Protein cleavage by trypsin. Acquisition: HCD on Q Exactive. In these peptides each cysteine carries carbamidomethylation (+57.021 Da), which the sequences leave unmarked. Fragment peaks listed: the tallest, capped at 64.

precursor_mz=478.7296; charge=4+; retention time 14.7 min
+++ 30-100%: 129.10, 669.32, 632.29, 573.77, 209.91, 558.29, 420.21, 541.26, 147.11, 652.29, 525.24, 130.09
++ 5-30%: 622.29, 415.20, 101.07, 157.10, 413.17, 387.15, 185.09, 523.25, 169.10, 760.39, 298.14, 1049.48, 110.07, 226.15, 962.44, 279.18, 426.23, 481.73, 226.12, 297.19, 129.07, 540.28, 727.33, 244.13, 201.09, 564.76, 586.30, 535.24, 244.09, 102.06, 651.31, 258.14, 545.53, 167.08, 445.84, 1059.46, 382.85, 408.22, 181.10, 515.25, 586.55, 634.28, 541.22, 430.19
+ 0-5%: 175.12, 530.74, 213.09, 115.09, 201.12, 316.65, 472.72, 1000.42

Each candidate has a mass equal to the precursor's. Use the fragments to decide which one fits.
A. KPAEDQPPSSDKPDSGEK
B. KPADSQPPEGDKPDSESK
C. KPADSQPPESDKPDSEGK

Choose A, KPAEDQPPSSDKPDSGEK. Matched b and y ions per candidate: 19 for A, 5 for B and 10 for C.

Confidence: 0.99
Peak labels: 101.07 = imm(Q); 102.06 = imm(E); 129.10 = y1-H2O; 130.09 = y1-NH3; 147.11 = y1; 157.10 = PS-CO internal; 167.08 = PS-H2O internal; 169.10 = PA internal; 185.09 = PS internal; 201.09 = AE internal; 213.09 = PD internal; 226.12 = QP internal; 226.15 = b2; 244.09 = DQ internal; 244.13 = DK internal; 258.14 = y2-H2O; 279.18 = b3-H2O; 297.19 = b3; 298.14 = PAE internal; 316.65 = y6++; 382.85 = y11+++; 387.15 = PSSD internal; 408.22 = b4-H2O; 413.17 = PAED internal; 415.20 = y12+++; 420.21 = y4; 426.23 = b4; 472.72 = y9-H2O++; 481.73 = y9++; 515.25 = PSSDK internal; 523.25 = b5-H2O; 525.24 = y10++; 535.24 = y5; 541.22 = PAEDQ internal; 541.26 = b5; 564.76 = y11-H2O++; 573.77 = y11++; 622.29 = y12++; 632.29 = y6; 651.31 = b6-H2O; 652.29 = b6-NH3; 669.32 = b6; 760.39 = y7; 962.44 = y9; 1049.48 = y10